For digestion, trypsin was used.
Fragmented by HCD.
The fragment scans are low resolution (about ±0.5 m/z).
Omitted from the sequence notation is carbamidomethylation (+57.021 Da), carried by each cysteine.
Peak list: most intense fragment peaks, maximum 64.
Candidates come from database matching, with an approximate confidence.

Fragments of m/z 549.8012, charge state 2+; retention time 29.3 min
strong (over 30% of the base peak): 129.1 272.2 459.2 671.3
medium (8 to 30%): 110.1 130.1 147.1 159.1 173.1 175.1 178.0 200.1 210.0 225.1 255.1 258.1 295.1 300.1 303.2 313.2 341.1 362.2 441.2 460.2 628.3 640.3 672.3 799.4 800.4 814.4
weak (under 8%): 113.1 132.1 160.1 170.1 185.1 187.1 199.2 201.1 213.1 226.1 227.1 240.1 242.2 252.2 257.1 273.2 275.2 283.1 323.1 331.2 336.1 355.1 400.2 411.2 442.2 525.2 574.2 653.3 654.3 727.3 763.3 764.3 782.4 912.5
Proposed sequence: WLKPDPSQK
Confidence: near certain, 99%
Next best: none
Theoretical neutral mass: 1097.5869 Da; Precursor mass error: +0.8 ppm; Intensity explained: 54%; Bonds covered: 8 of 8; Neutral mass: 1097.588 Da; Residues the ladder does not order: none
Assignments: y4 459.2; y1-H2O 129.1; y6 671.3; a2 272.2; y7 799.4; y4 13C 460.2; y4-H2O 441.2; y6 13C 672.3; b2 300.1; b5 640.3; y1 147.1; y2-NH3 258.1; y3 362.2; y7 13C 800.4; y2-H2O 257.1; y8 912.5; b4 525.2; b3-NH3 411.2; y5 574.2; y2 275.2; y6-H2O 653.3; y7-NH3 782.4